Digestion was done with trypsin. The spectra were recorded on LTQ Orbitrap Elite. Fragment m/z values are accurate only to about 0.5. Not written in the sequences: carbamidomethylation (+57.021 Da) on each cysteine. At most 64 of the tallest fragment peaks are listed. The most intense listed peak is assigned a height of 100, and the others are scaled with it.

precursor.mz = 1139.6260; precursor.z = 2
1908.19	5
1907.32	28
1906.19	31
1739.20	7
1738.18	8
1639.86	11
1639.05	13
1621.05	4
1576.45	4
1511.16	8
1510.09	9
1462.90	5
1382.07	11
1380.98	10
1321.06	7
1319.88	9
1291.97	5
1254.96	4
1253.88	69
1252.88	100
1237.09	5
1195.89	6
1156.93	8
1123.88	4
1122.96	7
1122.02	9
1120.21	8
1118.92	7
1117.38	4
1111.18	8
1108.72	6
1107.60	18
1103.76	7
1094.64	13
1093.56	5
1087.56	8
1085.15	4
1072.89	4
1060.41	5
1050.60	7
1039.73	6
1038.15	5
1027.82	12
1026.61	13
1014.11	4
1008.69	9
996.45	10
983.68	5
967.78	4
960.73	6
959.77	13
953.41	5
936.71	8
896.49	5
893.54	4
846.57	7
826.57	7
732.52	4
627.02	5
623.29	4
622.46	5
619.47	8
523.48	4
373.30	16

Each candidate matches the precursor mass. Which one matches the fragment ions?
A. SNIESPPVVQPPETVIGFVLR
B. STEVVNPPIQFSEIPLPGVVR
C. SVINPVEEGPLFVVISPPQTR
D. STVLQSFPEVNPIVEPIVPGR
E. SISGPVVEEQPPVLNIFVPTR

E, peptide SISGPVVEEQPPVLNIFVPTR. b and y ions with a match: 0 for A, 3 for B, 2 for C, 2 for D and 18 for E.

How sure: 99%
What each peak is:
373.30,y3
523.48,b6-H2O
619.47,y5
622.46,b7-H2O
627.02,y11 2+
732.52,y6
846.57,y7
959.77,y8
960.73,y8 isotope
967.78,y17 2+
996.45,y18 2+
1008.69,b10-H2O
1026.61,b10
1039.73,y19 2+
1252.88,y11
1253.88,y11 isotope
1319.88,b13
1321.06,b13 isotope
1380.98,y12
1510.09,y13
1511.16,y13 isotope
1621.05,y14-H2O
1639.05,y14
1639.86,y14 isotope
1738.18,y15
1739.20,y15 isotope
1906.19,b18
1907.32,b18 isotope